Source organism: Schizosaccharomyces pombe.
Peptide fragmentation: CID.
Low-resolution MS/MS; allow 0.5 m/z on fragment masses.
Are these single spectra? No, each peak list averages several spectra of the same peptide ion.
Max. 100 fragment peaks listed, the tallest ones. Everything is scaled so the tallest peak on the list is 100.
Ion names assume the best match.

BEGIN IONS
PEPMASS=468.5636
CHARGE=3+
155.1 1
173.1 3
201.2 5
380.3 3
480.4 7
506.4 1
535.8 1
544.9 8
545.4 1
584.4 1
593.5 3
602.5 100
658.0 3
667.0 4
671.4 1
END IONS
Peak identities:
173.1 a2
380.3 y7 2+
480.4 y9 2+
544.9 y10 2+
602.5 y11 2+
658.0 y12-H2O 2+
667.0 y12 2+
Putative peptide: AEDEAESGRIQAK (99%)
Modifications: none
Bonds covered: 5 of 12
Source protein: Probable heat shock protein ssa2 (ssa2, O59855)